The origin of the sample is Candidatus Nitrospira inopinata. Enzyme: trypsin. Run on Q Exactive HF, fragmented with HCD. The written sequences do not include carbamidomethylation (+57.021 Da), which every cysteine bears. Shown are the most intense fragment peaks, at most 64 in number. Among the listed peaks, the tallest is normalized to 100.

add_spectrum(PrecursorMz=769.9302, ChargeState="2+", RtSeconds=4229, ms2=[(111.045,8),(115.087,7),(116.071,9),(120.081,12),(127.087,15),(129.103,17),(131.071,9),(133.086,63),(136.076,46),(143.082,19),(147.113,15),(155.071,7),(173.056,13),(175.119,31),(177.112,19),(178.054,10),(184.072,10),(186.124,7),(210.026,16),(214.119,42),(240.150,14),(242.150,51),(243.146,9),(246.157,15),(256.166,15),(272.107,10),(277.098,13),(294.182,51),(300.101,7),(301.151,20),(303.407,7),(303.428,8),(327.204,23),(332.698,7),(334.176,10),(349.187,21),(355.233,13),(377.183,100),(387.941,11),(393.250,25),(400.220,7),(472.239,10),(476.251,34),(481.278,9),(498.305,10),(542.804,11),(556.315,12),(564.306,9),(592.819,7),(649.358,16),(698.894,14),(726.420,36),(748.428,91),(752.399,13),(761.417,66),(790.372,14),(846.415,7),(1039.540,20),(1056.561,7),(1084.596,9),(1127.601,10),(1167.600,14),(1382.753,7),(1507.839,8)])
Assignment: (carb)-VVIQGGQAGVNAARR, probability 0.40
Marked peaks:
- 761.417: p-NH3++
- 242.150: b2+
- 175.119: y1+
- 1039.540: y11-NH3+
- 143.082: b1+
- 649.358: y13++
- 698.894: y14++
- 1167.600: y12-NH3+
- 355.233: b3+
- 1056.561: y11+
- 115.087: a1+
- 592.819: y12++